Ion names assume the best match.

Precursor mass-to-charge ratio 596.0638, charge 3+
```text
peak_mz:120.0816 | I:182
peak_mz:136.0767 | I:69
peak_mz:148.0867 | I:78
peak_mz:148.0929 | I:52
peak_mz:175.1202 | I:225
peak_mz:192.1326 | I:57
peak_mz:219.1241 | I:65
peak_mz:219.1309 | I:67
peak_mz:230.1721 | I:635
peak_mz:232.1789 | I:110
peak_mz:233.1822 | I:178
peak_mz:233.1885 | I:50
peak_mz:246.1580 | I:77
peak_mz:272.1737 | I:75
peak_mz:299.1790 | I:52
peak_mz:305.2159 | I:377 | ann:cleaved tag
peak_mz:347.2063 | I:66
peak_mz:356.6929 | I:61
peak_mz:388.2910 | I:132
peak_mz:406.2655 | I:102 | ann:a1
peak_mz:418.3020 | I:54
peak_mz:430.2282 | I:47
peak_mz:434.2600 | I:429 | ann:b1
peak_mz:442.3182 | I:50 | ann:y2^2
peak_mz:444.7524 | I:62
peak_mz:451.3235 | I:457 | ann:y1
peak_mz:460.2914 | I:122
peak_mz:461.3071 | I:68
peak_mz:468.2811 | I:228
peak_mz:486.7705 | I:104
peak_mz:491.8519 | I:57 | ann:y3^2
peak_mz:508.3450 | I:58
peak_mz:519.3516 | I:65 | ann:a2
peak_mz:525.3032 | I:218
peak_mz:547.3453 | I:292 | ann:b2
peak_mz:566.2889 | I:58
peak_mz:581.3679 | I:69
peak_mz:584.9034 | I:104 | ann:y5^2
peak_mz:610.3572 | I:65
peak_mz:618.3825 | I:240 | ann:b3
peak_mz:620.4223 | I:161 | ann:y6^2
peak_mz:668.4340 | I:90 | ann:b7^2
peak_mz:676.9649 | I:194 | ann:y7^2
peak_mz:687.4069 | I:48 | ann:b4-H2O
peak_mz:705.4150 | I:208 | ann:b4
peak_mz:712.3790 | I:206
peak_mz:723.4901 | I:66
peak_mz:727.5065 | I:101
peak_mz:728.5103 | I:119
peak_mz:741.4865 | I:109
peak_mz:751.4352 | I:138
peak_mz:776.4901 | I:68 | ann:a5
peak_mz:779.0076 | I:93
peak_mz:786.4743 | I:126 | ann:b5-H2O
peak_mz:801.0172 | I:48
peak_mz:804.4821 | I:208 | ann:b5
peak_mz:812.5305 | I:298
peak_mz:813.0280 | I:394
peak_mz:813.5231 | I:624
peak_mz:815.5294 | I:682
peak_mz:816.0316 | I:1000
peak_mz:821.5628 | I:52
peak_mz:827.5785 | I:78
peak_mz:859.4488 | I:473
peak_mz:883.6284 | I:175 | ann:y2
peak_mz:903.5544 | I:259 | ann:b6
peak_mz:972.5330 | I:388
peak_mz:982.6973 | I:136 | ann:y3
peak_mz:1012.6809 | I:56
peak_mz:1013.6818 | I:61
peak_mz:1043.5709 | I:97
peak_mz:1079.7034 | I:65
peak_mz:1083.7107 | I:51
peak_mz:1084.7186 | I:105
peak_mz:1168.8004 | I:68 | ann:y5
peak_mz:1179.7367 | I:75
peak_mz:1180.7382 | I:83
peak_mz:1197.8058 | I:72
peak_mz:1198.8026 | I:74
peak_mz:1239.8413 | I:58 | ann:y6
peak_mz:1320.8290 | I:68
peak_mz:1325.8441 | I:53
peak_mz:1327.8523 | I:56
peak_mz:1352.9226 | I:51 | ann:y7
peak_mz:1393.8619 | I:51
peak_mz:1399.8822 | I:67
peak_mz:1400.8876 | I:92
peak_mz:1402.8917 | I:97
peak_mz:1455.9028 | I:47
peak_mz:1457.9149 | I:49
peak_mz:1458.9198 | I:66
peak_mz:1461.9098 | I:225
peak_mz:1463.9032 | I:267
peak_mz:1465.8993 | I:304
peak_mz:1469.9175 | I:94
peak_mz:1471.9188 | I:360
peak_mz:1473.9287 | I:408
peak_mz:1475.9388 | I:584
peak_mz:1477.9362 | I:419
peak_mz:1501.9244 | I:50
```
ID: (tmtpro)-EIASVVK(tmtpro)K(tmtpro)
Posterior probability: 0.99
PTMs: a TMTpro tag on the N-terminus, a TMTpro tag on K7 and a TMTpro tag on K8
Molecular formula: C63[13C]21H147N13[15N]6O21
Theoretical neutral mass: 1785.1546 Da
Precursor error: +8.4 ppm
Backbone bonds with an ion: 7 of 7
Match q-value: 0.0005
Organism: Mus musculus
Measured neutral mass: 1785.170 Da
Stretches of unproven order: none

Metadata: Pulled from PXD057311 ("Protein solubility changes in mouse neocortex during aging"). The biological source of the sample is Mus musculus. The protease here was trypsin. The spectra come from Orbitrap Exploris 480, and fragmentation was by HCD.